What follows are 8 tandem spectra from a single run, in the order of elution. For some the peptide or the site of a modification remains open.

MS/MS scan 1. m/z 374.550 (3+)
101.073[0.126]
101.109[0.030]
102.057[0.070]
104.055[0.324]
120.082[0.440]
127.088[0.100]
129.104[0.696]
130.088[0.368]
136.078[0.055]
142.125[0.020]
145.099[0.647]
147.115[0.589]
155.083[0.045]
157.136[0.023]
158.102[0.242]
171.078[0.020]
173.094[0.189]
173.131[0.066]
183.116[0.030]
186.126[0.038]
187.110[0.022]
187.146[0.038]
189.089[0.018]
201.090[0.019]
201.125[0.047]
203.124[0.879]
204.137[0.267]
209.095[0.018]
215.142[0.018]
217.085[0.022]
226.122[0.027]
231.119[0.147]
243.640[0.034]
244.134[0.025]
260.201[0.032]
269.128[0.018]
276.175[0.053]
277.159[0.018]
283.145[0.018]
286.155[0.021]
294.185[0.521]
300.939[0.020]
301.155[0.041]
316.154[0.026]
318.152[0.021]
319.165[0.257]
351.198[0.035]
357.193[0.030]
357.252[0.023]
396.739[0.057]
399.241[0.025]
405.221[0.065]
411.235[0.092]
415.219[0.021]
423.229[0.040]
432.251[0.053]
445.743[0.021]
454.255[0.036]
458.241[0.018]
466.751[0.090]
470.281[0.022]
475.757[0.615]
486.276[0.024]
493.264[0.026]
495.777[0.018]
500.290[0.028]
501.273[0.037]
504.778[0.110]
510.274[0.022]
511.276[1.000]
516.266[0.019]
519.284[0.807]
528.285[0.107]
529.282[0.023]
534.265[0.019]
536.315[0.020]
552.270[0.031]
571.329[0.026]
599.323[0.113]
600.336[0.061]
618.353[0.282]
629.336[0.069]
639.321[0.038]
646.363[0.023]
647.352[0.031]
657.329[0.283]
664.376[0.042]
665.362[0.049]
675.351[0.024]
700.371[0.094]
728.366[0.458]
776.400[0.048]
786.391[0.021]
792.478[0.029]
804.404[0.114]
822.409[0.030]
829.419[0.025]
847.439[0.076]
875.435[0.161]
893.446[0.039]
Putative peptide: ITDKQEFLK
ID confidence: very high, 99%
Lower-ranked matches: n/a
Calculated mass: 1120.6128 Da | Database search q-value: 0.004 | Neutral mass: 1120.628 Da
Identified fragments: 101.073 [imm Q], 101.109 [imm K], 102.057 [imm E], 120.082 [imm F], 129.104 [y1-H2O], 130.088 [y1-NH3], 147.115 [y1], 187.146 [a2], 204.137 [y3++], 215.142 [b2], 260.201 [y2], 396.739 [y6++], 445.743 [y7-NH3++], 454.255 [y7++], 495.777 [y8-H2O++], 504.778 [y8++], 519.284 [y4-NH3], 536.315 [y4], 646.363 [y5-H2O], 647.352 [y5-NH3], 664.376 [y5], 792.478 [y6]

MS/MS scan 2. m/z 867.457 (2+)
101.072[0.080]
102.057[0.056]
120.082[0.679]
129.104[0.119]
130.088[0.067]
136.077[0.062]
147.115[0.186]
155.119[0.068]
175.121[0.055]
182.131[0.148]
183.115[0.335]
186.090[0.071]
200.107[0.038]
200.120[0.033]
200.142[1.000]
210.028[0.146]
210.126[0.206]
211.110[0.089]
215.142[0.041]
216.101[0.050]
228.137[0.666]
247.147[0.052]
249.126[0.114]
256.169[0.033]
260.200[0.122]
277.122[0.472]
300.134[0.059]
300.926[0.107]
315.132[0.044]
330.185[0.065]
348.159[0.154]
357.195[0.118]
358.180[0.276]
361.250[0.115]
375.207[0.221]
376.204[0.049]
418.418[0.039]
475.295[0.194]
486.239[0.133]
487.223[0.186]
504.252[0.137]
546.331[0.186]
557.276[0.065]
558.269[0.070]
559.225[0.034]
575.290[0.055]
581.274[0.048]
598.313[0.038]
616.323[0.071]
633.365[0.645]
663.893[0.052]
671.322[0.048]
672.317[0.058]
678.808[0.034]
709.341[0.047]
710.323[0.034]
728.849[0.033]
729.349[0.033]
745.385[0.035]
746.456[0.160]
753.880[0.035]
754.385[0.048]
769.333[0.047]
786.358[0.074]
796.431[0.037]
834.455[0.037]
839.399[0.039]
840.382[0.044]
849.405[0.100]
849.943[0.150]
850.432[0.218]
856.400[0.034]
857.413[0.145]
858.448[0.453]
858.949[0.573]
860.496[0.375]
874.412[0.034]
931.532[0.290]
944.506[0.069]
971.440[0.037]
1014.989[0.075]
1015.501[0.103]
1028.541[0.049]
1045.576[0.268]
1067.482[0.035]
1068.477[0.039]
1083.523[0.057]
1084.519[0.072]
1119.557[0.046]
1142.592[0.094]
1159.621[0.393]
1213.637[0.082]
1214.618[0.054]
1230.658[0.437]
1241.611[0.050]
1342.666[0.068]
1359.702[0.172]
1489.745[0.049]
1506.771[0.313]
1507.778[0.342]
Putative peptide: QVFEANNANISANTLK
ID confidence: very high, 99%
Lower-ranked matches: n/a
Calculated mass: 1732.8744 Da | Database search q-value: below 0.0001 | Protein match: ABC transporter permease (KII88_04110, A0AB35FZ50) | Neutral mass: 1732.899 Da
Identified fragments: 101.072 [a1], 102.057 [imm E], 120.082 [imm F], 129.104 [y1-H2O], 130.088 [y1-NH3], 147.115 [y1], 186.090 [internal AN], 200.142 [a2], 210.126 [b2-H2O], 211.110 [b2-NH3], 215.142 [internal TL], 216.101 [internal NT], 228.137 [b2], 247.147 [internal VF], 249.126 [internal FE-CO], 260.200 [y2], 277.122 [internal FE], 300.134 [internal ANN], 315.132 [internal EAN], 348.159 [internal FEA], 357.195 [b3-H2O], 358.180 [b3-NH3], 361.250 [y3], 375.207 [b3], 475.295 [y4], 486.239 [b4-H2O], 487.223 [b4-NH3], 504.252 [b4], 546.331 [y5], 557.276 [b5-H2O], 575.290 [b5], 633.365 [y6], 671.322 [b6-H2O], 746.456 [y7], 786.358 [b7-NH3], 856.400 [b8-H2O], 858.448 [parent-H2O++], 858.949 [parent-NH3++], 860.496 [y8], 874.412 [b8], 931.532 [y9], 971.440 [b9-NH3], 1028.541 [y10-NH3], 1045.576 [y10], 1084.519 [b10-NH3], 1142.592 [y11-NH3], 1159.621 [y11], 1213.637 [y12-NH3], 1230.658 [y12], 1241.611 [b12-H2O], 1342.666 [y13-NH3], 1359.702 [y13], 1489.745 [y14-NH3], 1506.771 [y14], 1507.778 [y14 isotope]

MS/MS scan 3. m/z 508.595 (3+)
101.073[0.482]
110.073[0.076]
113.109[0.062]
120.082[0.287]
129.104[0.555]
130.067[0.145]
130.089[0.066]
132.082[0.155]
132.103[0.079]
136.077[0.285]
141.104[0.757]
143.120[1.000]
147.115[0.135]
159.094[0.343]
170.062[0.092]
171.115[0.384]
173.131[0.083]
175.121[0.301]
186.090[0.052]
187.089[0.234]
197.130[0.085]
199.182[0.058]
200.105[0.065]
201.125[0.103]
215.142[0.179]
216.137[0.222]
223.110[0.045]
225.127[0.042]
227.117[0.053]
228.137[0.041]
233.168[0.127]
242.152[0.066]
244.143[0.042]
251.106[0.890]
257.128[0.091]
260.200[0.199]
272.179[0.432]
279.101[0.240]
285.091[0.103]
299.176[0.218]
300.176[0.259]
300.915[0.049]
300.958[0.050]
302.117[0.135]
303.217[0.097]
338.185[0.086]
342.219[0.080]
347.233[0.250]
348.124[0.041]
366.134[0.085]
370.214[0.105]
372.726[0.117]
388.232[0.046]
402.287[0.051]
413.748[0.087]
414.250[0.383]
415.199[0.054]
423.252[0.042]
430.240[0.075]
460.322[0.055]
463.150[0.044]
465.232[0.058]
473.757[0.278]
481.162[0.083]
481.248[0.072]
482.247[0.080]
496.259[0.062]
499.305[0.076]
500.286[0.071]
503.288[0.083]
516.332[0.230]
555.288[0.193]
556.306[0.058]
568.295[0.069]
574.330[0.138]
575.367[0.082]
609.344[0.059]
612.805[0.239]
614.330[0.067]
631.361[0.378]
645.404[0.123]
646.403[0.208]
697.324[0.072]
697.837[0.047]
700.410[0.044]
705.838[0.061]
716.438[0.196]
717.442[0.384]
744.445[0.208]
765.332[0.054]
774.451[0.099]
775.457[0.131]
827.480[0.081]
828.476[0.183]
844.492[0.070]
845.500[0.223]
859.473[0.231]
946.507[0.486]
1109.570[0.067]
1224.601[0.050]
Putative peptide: LWDIEM(ox)MSIELK
ID confidence: low, 45%
Lower-ranked matches: LWDIEMM(ox)SIELK (low, 45%)
Neutral mass: 1522.763 Da
Identified fragments (top candidate): 129.104 [y1-H2O], 130.089 [y1-NH3], 147.115 [y1], 159.094 [imm W], 260.200 [y2], 272.179 [a2], 300.176 [b2], 415.199 [b3], 555.288 [y9++], 612.805 [y10++], 697.324 [y11-NH3++], 705.838 [y11++], 1109.570 [y9], 1224.601 [y10]
Likely also present: GLQAANISKL [z=2] - 132.103 [y1], 171.115 [b2], 299.176 [b3], 347.233 [y3], 370.214 [b4], 460.322 [y4], 645.404 [y6], 716.438 [y7]

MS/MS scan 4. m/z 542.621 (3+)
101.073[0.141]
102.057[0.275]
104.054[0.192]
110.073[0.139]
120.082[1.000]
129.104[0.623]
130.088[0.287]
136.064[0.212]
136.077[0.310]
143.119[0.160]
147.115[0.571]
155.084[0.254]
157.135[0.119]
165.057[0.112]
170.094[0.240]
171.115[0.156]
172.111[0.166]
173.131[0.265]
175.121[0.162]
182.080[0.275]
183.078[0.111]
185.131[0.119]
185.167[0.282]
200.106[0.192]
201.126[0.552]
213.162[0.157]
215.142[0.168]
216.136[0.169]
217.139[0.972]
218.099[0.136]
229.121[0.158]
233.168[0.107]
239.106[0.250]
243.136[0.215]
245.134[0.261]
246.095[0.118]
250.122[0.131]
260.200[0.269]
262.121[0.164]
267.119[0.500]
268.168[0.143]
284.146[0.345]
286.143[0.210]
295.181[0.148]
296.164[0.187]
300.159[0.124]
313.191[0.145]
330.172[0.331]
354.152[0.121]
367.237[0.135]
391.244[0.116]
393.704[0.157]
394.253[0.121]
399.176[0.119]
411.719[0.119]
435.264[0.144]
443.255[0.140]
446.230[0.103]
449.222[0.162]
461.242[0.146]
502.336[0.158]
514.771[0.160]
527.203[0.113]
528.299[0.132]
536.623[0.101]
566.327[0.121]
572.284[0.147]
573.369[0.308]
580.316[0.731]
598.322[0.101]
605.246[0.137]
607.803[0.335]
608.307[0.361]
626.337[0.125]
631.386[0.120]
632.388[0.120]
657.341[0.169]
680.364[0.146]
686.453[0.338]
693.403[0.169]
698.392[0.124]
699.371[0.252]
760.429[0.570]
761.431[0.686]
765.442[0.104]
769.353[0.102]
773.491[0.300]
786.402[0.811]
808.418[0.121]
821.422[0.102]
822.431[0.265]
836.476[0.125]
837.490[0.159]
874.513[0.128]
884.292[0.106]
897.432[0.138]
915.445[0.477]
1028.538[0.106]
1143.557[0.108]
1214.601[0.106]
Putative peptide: QAIVADLESGNHMLK
ID confidence: very high, 99%
Lower-ranked matches: n/a
Calculated mass: 1624.8243 Da | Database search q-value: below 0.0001 | Neutral mass: 1624.841 Da
Identified fragments: 101.073 [a1], 102.057 [imm E], 104.054 [imm M], 110.073 [imm H], 129.104 [y1-H2O], 130.088 [y1-NH3], 147.115 [y1], 172.111 [a2], 183.078 [b2-NH3], 200.106 [b2], 260.200 [y2], 286.143 [internal VAD], 295.181 [b3-H2O], 296.164 [b3-NH3], 300.159 [internal ADL], 313.191 [b3], 330.172 [internal LES], 391.244 [y3], 393.704 [y7++], 394.253 [b4-H2O], 449.222 [y8-H2O++], 514.771 [y9++], 528.299 [y4], 536.623 [parent-H2O+++], 572.284 [y10++], 580.316 [b6-H2O], 598.322 [b6], 607.803 [y11++], 608.307 [y11++ isotope], 657.341 [y12++], 693.403 [b7-H2O], 699.371 [y6], 786.402 [y7], 897.432 [y8-H2O], 915.445 [y8], 1028.538 [y9], 1143.557 [y10], 1214.601 [y11]

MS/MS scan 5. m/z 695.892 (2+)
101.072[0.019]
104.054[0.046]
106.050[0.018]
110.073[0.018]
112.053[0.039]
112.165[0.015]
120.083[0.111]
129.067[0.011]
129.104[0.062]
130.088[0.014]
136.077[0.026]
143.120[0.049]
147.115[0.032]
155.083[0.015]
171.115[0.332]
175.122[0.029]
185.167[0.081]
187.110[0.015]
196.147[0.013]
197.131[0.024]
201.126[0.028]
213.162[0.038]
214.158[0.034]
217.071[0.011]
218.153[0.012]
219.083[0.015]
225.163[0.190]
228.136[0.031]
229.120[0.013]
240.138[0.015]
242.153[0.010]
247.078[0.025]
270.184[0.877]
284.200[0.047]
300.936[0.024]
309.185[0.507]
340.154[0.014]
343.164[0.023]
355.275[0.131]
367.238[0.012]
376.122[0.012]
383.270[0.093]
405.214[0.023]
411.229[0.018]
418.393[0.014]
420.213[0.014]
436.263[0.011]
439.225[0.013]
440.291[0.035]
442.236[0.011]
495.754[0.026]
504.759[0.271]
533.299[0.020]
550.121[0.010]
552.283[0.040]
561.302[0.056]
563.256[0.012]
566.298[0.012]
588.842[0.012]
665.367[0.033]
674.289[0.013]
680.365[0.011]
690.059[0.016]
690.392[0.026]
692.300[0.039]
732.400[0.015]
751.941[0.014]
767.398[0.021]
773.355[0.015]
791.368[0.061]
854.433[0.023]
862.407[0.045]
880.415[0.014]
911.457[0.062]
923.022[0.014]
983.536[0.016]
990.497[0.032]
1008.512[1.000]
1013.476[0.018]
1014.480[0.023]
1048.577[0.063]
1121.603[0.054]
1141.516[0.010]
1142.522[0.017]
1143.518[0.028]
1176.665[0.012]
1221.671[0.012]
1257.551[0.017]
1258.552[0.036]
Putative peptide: VAVIPGSSFSEVAK
ID confidence: very high, 99%
Lower-ranked matches: n/a
Calculated mass: 1389.7504 Da | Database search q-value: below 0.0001 | Neutral mass: 1389.769 Da
Identified fragments: 120.083 [imm F], 129.104 [y1-H2O], 130.088 [y1-NH3], 143.120 [a2], 147.115 [y1], 155.083 [internal PG], 171.115 [b2], 185.167 [internal VI-CO], 201.126 [y2-NH3], 213.162 [internal VI], 218.153 [y2], 229.120 [internal EV], 270.184 [b3], 284.200 [internal AVI], 355.275 [a4], 367.238 [internal VIPG], 383.270 [b4], 495.754 [y10-H2O++], 504.759 [y10++], 533.299 [y5], 561.302 [y11++], 563.256 [internal PGSSFS], 680.365 [y6], 767.398 [y7], 854.433 [y8], 911.457 [y9], 990.497 [y10-H2O], 1008.512 [y10], 1121.603 [y11]

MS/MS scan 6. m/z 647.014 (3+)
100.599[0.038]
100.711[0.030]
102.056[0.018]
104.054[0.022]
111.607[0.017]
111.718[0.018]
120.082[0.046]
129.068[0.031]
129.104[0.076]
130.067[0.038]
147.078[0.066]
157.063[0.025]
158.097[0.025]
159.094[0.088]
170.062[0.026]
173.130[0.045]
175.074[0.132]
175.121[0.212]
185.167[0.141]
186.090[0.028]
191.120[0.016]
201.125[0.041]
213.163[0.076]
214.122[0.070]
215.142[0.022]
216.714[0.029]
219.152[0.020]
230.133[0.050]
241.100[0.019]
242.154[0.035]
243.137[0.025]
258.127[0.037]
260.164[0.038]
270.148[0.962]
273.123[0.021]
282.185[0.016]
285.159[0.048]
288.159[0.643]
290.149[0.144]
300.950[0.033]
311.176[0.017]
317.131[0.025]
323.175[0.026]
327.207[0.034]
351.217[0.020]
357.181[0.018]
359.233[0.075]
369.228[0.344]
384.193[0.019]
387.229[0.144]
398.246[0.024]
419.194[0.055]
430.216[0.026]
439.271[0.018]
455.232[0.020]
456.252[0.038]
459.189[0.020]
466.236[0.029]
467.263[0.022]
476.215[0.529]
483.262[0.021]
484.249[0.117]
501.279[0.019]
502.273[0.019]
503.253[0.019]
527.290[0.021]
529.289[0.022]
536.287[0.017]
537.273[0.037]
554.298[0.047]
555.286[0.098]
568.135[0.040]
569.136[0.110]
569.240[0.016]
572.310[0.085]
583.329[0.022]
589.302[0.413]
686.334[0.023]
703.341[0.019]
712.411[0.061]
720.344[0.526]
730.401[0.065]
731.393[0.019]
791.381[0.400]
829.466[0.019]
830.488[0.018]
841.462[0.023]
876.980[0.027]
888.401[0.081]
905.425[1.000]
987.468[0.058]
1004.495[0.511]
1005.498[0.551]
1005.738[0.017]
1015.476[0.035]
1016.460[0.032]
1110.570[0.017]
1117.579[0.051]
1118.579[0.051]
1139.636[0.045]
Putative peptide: WAEDGLKPNVVFVDPPR
ID confidence: high, 90%
Lower-ranked matches: n/a
Calculated mass: 1937.9999 Da | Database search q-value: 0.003 | Neutral mass: 1938.020 Da
Identified fragments: 102.056 [imm E], 120.082 [imm F], 158.097 [y1-NH3], 159.094 [imm W], 175.121 [y1], 230.133 [a2], 258.127 [b2], 351.217 [y3-H2O], 369.228 [y3], 583.329 [y5], 730.401 [y6], 829.466 [y7], 841.462 [y15++], 876.980 [y16++], 1110.570 [b10], 1139.636 [y10]
Likely also present: SSIVNAMLGEDR [z=2] - 175.074 [b2], 288.159 [b3], 290.149 [y2], 387.229 [b4], 419.194 [y3], 476.215 [y4], 572.310 [b6], 589.302 [y5], 720.344 [y6], 791.381 [y7], 905.425 [y8], 1004.495 [y9], 1117.579 [y10]

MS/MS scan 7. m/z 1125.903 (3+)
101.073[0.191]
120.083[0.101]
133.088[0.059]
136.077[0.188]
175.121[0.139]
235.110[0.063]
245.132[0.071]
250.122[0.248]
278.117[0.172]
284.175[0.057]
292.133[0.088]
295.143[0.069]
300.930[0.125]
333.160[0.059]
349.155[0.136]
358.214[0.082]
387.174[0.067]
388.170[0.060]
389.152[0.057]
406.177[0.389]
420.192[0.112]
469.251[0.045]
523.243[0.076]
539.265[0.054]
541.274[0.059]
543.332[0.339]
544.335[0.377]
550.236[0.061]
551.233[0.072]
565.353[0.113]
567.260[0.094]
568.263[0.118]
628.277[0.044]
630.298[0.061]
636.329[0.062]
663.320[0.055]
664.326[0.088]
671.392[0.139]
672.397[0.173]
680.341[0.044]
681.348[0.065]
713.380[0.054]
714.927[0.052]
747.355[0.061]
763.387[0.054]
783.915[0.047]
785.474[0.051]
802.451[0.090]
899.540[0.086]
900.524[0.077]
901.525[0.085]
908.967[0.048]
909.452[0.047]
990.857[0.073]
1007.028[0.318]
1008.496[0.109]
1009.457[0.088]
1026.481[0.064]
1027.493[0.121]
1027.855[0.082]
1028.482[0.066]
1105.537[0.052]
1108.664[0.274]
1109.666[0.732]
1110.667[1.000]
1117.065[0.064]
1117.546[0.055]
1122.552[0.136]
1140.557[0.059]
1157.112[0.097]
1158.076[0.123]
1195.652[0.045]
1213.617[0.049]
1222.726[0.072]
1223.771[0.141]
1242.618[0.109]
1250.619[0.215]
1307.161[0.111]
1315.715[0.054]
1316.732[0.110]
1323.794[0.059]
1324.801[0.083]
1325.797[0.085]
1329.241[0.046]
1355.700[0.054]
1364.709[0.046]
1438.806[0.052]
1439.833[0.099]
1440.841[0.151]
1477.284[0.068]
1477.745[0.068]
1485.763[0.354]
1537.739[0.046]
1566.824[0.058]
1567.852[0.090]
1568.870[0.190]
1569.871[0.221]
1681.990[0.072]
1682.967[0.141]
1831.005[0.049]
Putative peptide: NYQPFLLGQAGTESLTHYLGMQEMTPALHK
ID confidence: high, 90%
Lower-ranked matches: n/a
Calculated mass: 3374.6428 Da | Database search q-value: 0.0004 | Neutral mass: 3374.687 Da
Identified fragments: 101.073 [imm Q], 120.083 [imm F], 136.077 [imm Y], 250.122 [a2], 278.117 [b2], 284.175 [y2], 358.214 [internal PFL], 388.170 [b3-H2O], 389.152 [b3-NH3], 406.177 [b3], 565.353 [y5], 763.387 [b6], 1122.552 [y20++], 1158.076 [y21++], 1242.618 [y11], 1250.619 [y23++], 1307.161 [y24++], 1355.700 [y12], 1485.763 [y27++]

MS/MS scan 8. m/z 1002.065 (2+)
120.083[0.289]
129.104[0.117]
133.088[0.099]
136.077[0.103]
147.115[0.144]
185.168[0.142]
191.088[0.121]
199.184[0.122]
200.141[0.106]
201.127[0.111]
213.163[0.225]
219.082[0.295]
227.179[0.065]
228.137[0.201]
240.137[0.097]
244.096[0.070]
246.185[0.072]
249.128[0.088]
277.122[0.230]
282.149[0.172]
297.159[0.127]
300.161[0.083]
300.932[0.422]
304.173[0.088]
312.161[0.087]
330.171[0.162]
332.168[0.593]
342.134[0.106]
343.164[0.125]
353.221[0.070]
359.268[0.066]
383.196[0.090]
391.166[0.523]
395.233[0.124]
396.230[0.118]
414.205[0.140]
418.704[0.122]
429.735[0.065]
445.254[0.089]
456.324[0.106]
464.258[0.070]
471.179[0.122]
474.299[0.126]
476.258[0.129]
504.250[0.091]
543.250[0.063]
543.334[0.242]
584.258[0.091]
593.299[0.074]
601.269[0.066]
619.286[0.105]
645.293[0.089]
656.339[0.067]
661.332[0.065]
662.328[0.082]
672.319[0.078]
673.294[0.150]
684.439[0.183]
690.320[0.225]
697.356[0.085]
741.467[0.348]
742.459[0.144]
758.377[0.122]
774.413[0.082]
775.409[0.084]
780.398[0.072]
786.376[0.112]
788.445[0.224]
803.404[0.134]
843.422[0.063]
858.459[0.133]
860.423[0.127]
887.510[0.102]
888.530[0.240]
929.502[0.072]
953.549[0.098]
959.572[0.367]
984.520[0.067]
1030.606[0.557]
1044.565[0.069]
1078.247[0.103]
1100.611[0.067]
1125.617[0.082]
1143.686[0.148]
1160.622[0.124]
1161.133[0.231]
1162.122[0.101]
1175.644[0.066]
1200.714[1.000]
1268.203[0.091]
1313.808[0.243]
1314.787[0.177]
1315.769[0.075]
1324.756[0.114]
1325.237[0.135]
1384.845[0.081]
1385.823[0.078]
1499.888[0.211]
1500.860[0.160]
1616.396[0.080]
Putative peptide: FENIDAIGIAAFGPIDIVK
ID confidence: high, 90%
Lower-ranked matches: n/a
Calculated mass: 2002.0775 Da | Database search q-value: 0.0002 | Neutral mass: 2002.115 Da
Identified fragments: 120.083 [imm F], 129.104 [y1-H2O], 147.115 [y1], 246.185 [y2], 249.128 [a2], 277.122 [b2], 300.161 [internal IDA], 343.164 [internal NID], 359.268 [y3], 383.196 [internal GPID], 391.166 [b3], 414.205 [internal NIDA], 474.299 [y4], 476.258 [a4], 504.250 [b4], 601.269 [b5-H2O], 619.286 [b5], 662.328 [a6], 673.294 [b6-NH3], 684.439 [y6], 690.320 [b6], 741.467 [y7], 775.409 [a7], 786.376 [b7-NH3], 803.404 [b7], 860.423 [b8], 888.530 [y8], 959.572 [y9], 1030.606 [y10], 1143.686 [y11], 1200.714 [y12], 1313.808 [y13], 1384.845 [y14]

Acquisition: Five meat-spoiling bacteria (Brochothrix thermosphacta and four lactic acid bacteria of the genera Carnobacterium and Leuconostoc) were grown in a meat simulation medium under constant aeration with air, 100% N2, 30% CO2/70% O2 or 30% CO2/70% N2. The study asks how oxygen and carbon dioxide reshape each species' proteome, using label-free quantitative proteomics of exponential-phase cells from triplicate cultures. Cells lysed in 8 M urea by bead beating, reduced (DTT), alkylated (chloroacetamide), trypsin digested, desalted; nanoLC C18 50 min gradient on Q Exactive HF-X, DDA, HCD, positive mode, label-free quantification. Proteolysis: trypsin. Instrument: Q Exactive HF-X, HCD.